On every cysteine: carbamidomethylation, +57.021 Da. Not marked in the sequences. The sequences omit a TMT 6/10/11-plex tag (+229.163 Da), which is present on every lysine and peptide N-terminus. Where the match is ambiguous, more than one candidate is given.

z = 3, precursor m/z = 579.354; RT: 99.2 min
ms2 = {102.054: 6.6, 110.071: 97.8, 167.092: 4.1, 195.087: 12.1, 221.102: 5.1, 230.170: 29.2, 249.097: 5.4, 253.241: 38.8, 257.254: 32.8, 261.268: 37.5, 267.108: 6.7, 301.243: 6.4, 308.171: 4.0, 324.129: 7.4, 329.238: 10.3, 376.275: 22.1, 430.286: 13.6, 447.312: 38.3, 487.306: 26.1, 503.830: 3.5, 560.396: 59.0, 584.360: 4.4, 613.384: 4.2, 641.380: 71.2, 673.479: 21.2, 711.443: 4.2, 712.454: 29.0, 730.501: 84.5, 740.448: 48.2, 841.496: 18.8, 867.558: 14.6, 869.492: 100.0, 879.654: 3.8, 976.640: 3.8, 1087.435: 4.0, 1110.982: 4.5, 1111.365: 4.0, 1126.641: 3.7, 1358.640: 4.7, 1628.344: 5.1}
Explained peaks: immonium E = 102.054, immonium H = 110.071, internal-HG-28 = 167.092, internal-HG = 195.087, whole tag = 230.170, internal-EH-18 = 249.097, internal-EH = 267.108, a1 = 301.243, internal-HGI = 308.171, internal-EHG = 324.129, b1 = 329.238, y1 = 376.275, b2 = 430.286, y2 = 447.312, b3 = 487.306, y3 = 560.396, b4 = 584.360, a5 = 613.384, b5 = 641.380, y4 = 673.479, a6 = 712.454, y5 = 730.501, b6 = 740.448, a7 = 841.496, y6 = 867.558, b7 = 869.492
Best candidate: VTGPGVEHGILAK
Reliability: 99%
Alternative assignments: none found
PTMs: only the fixed ones
Formula: C73[13C]8H136N18[15N]2O21
Calculated mass: 1735.0398 Da
Explained intensity: 83%
Bond coverage: 12 of 12
Source protein: Filamin (MGAL_10B000650, A0A8B6DL76)
Residues: 1931-1943
Taxon: Mytilus galloprovincialis
Precursor neutral mass: 1735.040 Da

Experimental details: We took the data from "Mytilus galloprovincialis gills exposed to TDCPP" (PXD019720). The sample was sourced from Mytilus galloprovincialis. The sample: run type: fraction series; material: gills; mixed conditions: control, solvent control (acetone) and TDCPP 10 µg/L at 7 and 28 days; extract: high pH reversed-phase peptide fraction; fraction: fraction 6. enzyme=trypsin. MS used: LTQ Orbitrap Elite.